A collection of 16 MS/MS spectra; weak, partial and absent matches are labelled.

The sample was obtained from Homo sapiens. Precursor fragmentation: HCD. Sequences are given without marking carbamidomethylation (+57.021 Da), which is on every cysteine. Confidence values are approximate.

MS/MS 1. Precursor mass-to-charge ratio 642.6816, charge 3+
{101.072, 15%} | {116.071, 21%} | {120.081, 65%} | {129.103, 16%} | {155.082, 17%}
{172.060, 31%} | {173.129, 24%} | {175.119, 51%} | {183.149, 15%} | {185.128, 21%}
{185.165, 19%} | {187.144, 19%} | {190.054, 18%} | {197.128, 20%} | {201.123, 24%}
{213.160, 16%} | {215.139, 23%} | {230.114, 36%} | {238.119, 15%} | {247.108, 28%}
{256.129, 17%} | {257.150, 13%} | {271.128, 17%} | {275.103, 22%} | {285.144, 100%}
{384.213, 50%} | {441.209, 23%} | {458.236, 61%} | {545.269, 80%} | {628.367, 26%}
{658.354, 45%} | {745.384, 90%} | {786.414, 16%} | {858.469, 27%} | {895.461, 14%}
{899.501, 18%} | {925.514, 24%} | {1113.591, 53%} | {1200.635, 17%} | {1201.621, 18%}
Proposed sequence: [Acetyl]-EIVLTQSPGTLSLSPGER - 99%
Precursor mass error: +6.4 ppm
Matched intensity: 71%
Order not fixed by the main ion series: L4-S7, P8-T10, P15-E17
Labelled peaks: 175.119 y1, 458.236 y4, 545.269 y5, 658.354 y6, 745.384 y7, 858.469 y8, 1113.591 y11, 172.060 b1, 285.144 b2, 384.213 b3, 441.209 y4-NH3, 257.150 a2, 155.082 internal-PG, 173.129 internal-LS-CO, 185.165 internal-IV-CO, 187.144 internal-LT-CO, 197.128 internal-LT-H2O, 201.123 internal-LS, 213.160 internal-IV, 215.139 internal-LT, 230.114 internal-TQ, 238.119 internal-PGT-H2O, 256.129 internal-PGT, 101.072 Q immonium

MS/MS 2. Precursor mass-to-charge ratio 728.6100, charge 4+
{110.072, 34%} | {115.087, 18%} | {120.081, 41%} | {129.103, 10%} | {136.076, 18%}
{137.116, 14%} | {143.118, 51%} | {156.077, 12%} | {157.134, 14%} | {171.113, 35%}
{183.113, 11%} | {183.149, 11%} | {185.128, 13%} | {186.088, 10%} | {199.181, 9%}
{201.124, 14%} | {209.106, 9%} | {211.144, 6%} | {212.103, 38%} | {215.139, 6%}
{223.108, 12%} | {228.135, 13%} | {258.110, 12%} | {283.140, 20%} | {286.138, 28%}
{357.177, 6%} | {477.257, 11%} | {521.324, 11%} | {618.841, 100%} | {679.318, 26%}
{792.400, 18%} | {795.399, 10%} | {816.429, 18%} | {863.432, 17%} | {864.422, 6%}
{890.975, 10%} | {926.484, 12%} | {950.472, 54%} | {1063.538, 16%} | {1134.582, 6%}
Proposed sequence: [Carbamyl]-VADALTNAVAHVDDMPNALSALSDLHAH - 90%
Precursor mass error: +6.1 ppm
Matched intensity: 31%
Order not fixed by the main ion series: V1-N17, S23-D24, L25-A27
Labelled peaks: 156.077 y1, 477.257 y4, 679.318 y6, 792.400 y7, 863.432 y8, 950.472 y9, 1063.538 y10, 1134.582 y11, 115.087 a1, 258.110 internal-ADA, 283.140 internal-PNA, 110.072 H immonium

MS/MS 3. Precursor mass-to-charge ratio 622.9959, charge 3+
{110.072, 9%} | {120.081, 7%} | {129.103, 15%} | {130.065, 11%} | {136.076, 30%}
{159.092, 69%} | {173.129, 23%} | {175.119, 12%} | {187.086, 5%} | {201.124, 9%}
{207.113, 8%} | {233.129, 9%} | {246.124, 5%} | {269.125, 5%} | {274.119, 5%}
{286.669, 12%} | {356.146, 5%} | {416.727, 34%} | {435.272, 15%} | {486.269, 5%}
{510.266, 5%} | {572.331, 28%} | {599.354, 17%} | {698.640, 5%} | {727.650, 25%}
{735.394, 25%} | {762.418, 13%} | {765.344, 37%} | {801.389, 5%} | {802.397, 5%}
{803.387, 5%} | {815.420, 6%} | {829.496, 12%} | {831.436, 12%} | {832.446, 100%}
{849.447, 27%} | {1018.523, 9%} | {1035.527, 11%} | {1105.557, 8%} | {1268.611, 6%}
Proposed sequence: KGTQALYSWPYHFLR - 99%
Precursor mass error: +4.4 ppm
Matched intensity: 71%
Order not fixed by the main ion series: K1-A5, F13-L14
Labelled peaks: 175.119 y1, 435.272 y3, 572.331 y4, 286.669 y4++, 735.394 y5, 832.446 y6, 416.727 y6++, 1018.523 y7, 1105.557 y8, 1268.611 y9, 486.269 b5, 599.354 b6, 762.418 b7, 849.447 b8, 1035.527 b9, 815.420 y6-NH3, 831.436 b8-H2O, 246.124 internal-SW-CO, 274.119 internal-SW, 110.072 H immonium, 120.081 F immonium, 136.076 Y immonium, 159.092 W immonium

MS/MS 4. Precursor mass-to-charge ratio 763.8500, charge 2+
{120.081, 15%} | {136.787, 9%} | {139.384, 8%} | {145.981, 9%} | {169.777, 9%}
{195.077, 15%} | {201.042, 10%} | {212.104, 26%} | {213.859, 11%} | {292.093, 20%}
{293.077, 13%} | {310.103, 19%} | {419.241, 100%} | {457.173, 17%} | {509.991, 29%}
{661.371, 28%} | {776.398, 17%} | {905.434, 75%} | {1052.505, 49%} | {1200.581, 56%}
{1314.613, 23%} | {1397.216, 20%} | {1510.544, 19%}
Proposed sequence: NPDFFEDLEPFR selected as M+1 - 90%
Matched intensity: 64%
Order not fixed by the main ion series: N1-P2, D3-F4, L8-E9, P10-R12
Labelled peaks: 419.241 y3, 661.371 y5, 776.398 y6, 905.434 y7, 1052.505 y8, 1314.613 y10, 212.104 b2, 195.077 b2-NH3, 310.103 b3-NH3, 457.173 b4-NH3, 120.081 F immonium

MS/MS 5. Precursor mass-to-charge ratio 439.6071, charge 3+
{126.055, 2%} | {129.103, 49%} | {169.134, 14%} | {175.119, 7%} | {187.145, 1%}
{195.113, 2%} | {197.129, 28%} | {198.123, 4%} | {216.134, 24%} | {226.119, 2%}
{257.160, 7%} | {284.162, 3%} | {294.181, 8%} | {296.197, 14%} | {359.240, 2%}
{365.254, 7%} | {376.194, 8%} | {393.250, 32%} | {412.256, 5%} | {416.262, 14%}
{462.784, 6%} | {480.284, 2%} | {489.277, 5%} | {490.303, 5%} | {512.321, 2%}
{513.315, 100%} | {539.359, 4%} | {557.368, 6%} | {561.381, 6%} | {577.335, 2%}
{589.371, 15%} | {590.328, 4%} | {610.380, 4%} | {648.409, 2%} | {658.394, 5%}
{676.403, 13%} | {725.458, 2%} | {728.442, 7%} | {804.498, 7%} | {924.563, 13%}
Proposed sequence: PPVVPVSKPGALR - 99%
Precursor mass error: +1.4 ppm
Matched intensity: 79%
Order not fixed by the main ion series: A11-L12
Labelled peaks: 175.119 y1, 359.240 y3, 416.262 y4, 513.315 y5, 257.160 y5++, 728.442 y7, 924.563 y9, 462.784 y9++, 512.321 y10++, 610.380 y12++, 195.113 b2, 294.181 b3, 393.250 b4, 490.303 b5, 589.371 b6, 676.403 b7, 804.498 b8, 658.394 b7-H2O, 365.254 a4, 648.409 a7, 169.134 internal-PV-CO, 197.129 internal-PV, 198.123 internal-SK-H2O, 216.134 internal-SK, 226.119 internal-PGA, 284.162 internal-PVS, 296.197 internal-PVV, 412.256 internal-PVSK

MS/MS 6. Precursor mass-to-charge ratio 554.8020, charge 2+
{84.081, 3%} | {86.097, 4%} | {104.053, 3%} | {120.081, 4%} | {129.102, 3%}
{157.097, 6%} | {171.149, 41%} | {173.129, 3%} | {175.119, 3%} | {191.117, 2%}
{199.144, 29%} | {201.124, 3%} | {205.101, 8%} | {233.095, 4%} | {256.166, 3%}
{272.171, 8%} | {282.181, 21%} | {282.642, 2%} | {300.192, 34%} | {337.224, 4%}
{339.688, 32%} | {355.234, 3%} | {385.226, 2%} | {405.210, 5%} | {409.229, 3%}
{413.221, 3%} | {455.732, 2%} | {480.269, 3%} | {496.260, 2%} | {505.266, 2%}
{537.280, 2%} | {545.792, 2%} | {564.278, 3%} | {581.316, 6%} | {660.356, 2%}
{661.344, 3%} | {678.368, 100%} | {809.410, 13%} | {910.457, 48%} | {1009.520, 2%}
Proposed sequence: VVTMPTAHPR - 99%
Precursor mass error: +3.2 ppm
Matched intensity: 90%
Order not fixed by the main ion series: none
Labelled peaks: 175.119 y1, 272.171 y2, 409.229 y3, 480.269 y4, 581.316 y5, 678.368 y6, 339.688 y6++, 809.410 y7, 405.210 y7++, 910.457 y8, 455.732 y8++, 1009.520 y9, 505.266 y9++, 199.144 b2, 300.192 b3, 660.356 y6-H2O, 661.344 y6-NH3, 496.260 y9-H2O++, 282.181 b3-H2O, 413.221 b4-H2O, 171.149 a2, 545.792 precursor-H2O++, 173.129 internal-VT-CO, 201.124 internal-VT, 205.101 internal-TM-CO, 233.095 internal-TM, 104.053 M immonium

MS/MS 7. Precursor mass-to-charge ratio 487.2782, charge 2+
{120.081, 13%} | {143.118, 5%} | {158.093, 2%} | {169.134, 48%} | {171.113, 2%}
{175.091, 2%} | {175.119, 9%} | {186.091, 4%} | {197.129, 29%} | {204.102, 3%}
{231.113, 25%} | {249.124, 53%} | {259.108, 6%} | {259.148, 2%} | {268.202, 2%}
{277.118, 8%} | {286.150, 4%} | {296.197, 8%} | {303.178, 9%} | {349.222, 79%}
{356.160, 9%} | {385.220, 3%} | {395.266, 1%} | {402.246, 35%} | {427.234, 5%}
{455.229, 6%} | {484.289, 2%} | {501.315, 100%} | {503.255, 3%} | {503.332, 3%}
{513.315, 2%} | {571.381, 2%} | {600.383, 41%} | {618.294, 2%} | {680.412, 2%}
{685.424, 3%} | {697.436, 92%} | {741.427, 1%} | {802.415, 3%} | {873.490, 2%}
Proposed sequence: EFPVVVQR - 99%
Precursor mass error: +2.6 ppm
Matched intensity: 89%
Order not fixed by the main ion series: E1-F2
Labelled peaks: 175.119 y1, 303.178 y2, 402.246 y3, 501.315 y4, 600.383 y5, 697.436 y6, 349.222 y6++, 277.118 b2, 158.093 y1-NH3, 286.150 y2-NH3, 385.220 y3-NH3, 484.289 y4-NH3, 680.412 y6-NH3, 259.108 b2-H2O, 356.160 b3-H2O, 455.229 b4-H2O, 249.124 a2, 169.134 internal-PV-CO, 197.129 internal-PV, 296.197 internal-PVV, 395.266 internal-PVVV, 120.081 F immonium

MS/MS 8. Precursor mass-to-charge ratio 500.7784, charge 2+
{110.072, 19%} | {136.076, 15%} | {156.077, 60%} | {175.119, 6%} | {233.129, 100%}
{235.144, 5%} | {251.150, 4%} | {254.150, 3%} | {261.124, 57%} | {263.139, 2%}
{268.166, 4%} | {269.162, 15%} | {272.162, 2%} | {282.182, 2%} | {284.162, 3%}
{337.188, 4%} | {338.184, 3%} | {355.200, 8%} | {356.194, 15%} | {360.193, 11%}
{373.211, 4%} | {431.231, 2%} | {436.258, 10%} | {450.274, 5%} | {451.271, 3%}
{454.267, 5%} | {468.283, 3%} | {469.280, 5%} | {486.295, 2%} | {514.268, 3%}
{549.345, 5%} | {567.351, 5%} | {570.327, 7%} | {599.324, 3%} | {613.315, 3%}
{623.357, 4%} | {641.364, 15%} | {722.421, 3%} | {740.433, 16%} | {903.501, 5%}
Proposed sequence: PYVATLSLH - 99%
Precursor mass error: +3.3 ppm
Matched intensity: 85%
Order not fixed by the main ion series: none
Labelled peaks: 156.077 y1, 269.162 y2, 356.194 y3, 469.280 y4, 235.144 y4++, 570.327 y5, 641.364 y6, 740.433 y7, 903.501 y8, 261.124 b2, 360.193 b3, 431.231 b4, 251.150 y2-H2O, 338.184 y3-H2O, 451.271 y4-H2O, 623.357 y6-H2O, 722.421 y7-H2O, 514.268 b5-H2O, 233.129 a2, 254.150 internal-VAT-H2O, 263.139 internal-YV, 272.162 internal-VAT, 373.211 internal-ATLS, 110.072 H immonium, 136.076 Y immonium

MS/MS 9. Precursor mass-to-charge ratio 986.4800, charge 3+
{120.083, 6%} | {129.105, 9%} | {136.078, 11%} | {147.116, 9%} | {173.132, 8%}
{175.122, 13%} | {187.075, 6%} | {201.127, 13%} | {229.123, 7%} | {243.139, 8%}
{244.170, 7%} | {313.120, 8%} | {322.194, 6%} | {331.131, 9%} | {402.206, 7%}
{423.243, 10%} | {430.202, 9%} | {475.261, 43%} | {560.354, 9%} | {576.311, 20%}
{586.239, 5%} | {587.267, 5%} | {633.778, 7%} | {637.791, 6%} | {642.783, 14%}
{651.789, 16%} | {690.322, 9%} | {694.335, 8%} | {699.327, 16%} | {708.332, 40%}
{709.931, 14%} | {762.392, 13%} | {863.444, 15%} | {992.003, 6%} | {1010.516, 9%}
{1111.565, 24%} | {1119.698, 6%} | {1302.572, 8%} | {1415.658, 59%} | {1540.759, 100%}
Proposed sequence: SEANLTCTLTGLRDASGVTFTWTPSSGK - 60%
Labelled peaks: 147.116 y1, 475.261 y5, 762.392 y7, 229.123 y5-H2O++, 120.083 F immonium

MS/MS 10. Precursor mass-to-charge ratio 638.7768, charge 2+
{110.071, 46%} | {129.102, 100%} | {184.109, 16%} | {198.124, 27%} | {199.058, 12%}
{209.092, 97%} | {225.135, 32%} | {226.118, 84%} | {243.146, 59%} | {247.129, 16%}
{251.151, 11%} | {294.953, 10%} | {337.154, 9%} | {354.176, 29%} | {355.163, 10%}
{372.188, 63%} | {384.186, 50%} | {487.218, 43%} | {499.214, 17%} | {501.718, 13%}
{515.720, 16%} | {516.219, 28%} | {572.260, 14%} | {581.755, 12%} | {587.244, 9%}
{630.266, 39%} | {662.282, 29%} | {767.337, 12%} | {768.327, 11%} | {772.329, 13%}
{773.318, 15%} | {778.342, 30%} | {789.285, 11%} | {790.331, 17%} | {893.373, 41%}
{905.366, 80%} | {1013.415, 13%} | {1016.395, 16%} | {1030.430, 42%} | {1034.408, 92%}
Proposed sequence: NKEDQYDHLD - 99%
Precursor mass error: +1.8 ppm
Matched intensity: 72%
Order not fixed by the main ion series: none
Labelled peaks: 247.129 y2, 384.186 y3, 499.214 y4, 662.282 y5, 790.331 y6, 905.366 y7, 1034.408 y8, 581.755 y9++, 243.146 b2, 372.188 b3, 487.218 b4, 778.342 b6, 893.373 b7, 1030.430 b8, 515.720 b8++, 572.260 b9++, 772.329 y6-H2O, 773.318 y6-NH3, 1016.395 y8-H2O, 225.135 b2-H2O, 226.118 b2-NH3, 354.176 b3-H2O, 355.163 b3-NH3, 1013.415 b8-NH3, 630.266 precursor-NH3++, 251.151 internal-HL, 110.071 H immonium

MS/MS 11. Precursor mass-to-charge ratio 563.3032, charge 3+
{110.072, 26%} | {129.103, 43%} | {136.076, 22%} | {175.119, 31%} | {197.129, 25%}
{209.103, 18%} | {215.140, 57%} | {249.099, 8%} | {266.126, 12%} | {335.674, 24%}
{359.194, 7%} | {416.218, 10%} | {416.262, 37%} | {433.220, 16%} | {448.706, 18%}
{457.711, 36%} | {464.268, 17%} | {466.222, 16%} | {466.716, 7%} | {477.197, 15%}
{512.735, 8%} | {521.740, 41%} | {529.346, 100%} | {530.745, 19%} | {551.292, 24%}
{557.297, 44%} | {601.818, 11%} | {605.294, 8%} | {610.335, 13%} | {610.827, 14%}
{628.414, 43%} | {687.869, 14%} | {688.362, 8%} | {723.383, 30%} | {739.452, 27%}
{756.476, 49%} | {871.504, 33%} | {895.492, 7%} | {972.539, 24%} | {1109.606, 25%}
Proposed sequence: Q[Deamidated]LAHQHTDQVIQLR - 95%
Precursor mass error: +4.5 ppm
Matched intensity: 73%
Order not fixed by the main ion series: Q1-L2, H4-Q5, Q12-L13
Labelled peaks: 175.119 y1, 416.262 y3, 529.346 y4, 628.414 y5, 756.476 y6, 871.504 y7, 972.539 y8, 1109.606 y9, 687.869 y11++, 723.383 y12++, 466.716 b8++, 530.745 b9++, 739.452 y6-NH3, 610.335 y10-H2O++, 610.827 y10-NH3++, 433.220 b4-H2O, 457.711 b8-H2O++, 521.740 b9-H2O++, 215.140 a2, 557.297 precursor-H2O+++, 209.103 internal-AH, 266.126 internal-HQ, 110.072 H immonium

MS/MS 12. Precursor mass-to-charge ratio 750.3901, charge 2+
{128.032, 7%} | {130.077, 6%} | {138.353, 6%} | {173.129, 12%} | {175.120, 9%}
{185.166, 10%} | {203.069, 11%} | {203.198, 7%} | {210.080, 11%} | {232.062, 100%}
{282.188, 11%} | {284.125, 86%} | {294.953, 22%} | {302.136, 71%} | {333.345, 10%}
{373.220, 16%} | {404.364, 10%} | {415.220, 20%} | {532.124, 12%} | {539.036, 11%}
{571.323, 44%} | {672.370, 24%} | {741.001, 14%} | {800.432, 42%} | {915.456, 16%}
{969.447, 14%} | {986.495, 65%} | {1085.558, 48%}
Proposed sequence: DSVIVADQTPTPTR - 99%
Precursor mass error: +1.9 ppm
Matched intensity: 63%
Order not fixed by the main ion series: D1-S2, P10-T11, P12-T13
Labelled peaks: 175.120 y1, 373.220 y3, 571.323 y5, 672.370 y6, 800.432 y7, 915.456 y8, 986.495 y9, 1085.558 y10, 203.069 b2, 302.136 b3, 415.220 b4, 284.125 b3-H2O

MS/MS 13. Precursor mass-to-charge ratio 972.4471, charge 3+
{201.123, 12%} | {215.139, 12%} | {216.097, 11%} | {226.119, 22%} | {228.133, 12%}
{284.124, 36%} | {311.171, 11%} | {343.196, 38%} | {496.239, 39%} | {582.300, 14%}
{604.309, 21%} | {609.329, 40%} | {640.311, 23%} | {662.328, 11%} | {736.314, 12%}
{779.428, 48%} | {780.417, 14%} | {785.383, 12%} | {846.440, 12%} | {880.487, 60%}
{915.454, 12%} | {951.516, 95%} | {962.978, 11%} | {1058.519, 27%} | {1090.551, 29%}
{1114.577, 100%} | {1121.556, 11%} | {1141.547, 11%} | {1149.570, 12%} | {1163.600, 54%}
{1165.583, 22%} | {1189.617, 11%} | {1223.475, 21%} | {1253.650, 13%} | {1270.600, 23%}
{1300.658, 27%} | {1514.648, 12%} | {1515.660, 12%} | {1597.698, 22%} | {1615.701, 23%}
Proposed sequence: GDAGSAFAVHDLEEDTWYATGILSFDK - 90%
Precursor mass error: -3.5 ppm
Matched intensity: 54%
Order not fixed by the main ion series: G1-L12, E13-D15, G21-I22, S24-K27
Labelled peaks: 496.239 y4, 609.329 y5, 779.428 y7, 880.487 y8, 951.516 y9, 1114.577 y10, 1300.658 y11, 1141.547 b12, 1514.648 b15, 1615.701 b16, 1597.698 b16-H2O, 216.097 a3, 201.123 internal-LS, 343.196 internal-ATGI, 1515.660 b15 iso1

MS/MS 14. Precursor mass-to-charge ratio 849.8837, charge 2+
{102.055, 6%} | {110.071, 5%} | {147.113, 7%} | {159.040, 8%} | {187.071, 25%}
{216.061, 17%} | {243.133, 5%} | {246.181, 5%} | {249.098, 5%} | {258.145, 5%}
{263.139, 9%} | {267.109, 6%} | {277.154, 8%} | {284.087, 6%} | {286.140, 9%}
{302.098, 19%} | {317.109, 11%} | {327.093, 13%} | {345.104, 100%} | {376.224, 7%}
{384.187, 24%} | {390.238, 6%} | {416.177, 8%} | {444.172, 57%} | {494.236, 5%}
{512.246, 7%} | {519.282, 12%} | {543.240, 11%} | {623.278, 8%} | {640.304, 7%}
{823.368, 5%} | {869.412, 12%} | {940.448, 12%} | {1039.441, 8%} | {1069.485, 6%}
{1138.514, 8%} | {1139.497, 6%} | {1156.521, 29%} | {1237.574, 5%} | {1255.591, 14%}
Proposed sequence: [Carbamyl]-DGEVVSEATQQQHEV - 99%
Precursor mass error: +2.1 ppm
Matched intensity: 80%
Order not fixed by the main ion series: T9-Q10, H13-V15
Labelled peaks: 384.187 y3, 512.246 y4, 640.304 y5, 869.412 y7, 940.448 y8, 1069.485 y9, 1156.521 y10, 1255.591 y11, 159.040 b1, 216.061 b2, 345.104 b3, 444.172 b4, 543.240 b5, 494.236 y4-H2O, 623.278 y5-NH3, 1138.514 y10-H2O, 1139.497 y10-NH3, 1237.574 y11-H2O, 327.093 b3-H2O, 317.109 a3, 416.177 a4, 187.071 internal-GE, 249.098 internal-HE-H2O, 267.109 internal-HE, 286.140 internal-GEV, 102.055 E immonium, 110.071 H immonium

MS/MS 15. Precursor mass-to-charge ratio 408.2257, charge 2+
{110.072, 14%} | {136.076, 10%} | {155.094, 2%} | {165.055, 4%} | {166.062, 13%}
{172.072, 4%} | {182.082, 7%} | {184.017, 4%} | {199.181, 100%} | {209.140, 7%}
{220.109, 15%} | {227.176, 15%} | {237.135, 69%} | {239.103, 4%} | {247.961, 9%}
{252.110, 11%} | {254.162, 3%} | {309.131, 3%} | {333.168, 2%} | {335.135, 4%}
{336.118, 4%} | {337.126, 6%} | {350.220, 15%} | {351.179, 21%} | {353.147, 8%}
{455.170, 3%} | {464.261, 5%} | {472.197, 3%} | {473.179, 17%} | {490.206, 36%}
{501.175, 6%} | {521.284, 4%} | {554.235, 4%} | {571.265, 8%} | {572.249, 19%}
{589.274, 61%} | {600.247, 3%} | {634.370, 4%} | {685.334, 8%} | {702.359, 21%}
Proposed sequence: LIVHNGY - 99%
Precursor mass error: +3.8 ppm
Matched intensity: 84%
Order not fixed by the main ion series: none
Labelled peaks: 182.082 y1, 239.103 y2, 353.147 y3, 490.206 y4, 589.274 y5, 702.359 y6, 227.176 b2, 634.370 b6, 335.135 y3-H2O, 336.118 y3-NH3, 472.197 y4-H2O, 473.179 y4-NH3, 572.249 y5-NH3, 685.334 y6-NH3, 199.181 a2, 172.072 internal-NG, 209.140 internal-VH-CO, 237.135 internal-VH, 252.110 internal-HN, 309.131 internal-HNG, 350.220 internal-IVH, 351.179 internal-VHN, 464.261 internal-IVHN, 110.072 H immonium, 136.076 Y immonium

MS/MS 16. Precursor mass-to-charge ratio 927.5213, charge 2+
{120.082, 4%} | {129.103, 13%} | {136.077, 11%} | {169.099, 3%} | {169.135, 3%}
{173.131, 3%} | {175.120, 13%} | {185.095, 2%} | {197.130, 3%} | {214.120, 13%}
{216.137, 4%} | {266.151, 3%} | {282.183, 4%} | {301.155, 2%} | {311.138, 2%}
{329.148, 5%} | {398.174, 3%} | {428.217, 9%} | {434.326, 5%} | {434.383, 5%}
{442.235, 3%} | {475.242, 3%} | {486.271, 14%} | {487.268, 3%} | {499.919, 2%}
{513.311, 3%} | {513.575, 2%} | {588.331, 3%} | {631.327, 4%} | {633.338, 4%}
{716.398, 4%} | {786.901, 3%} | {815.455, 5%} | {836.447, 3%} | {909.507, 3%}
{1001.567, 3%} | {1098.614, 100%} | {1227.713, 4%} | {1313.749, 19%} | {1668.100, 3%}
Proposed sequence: GGVVN[Deamidated]ISKPSVVQLNWR - 95%; alternatively GGVN[Deamidated]VISKPSVVQLNWR - 5%
These differ by one swap of neighbours.
Precursor mass error: +6.5 ppm
Matched intensity: 61%
Order not fixed by the main ion series: G1-V3, V4-N5, S7-K8, S10-V11, N15-W16
Labelled peaks for the first candidate: 175.120 y1, 475.242 y3, 588.331 y4, 716.398 y5, 815.455 y6, 1001.567 y8, 1098.614 y9, 1313.749 y11, 214.120 b3, 428.217 b5, 836.447 b9-NH3, 185.095 internal-PS, 216.137 internal-SK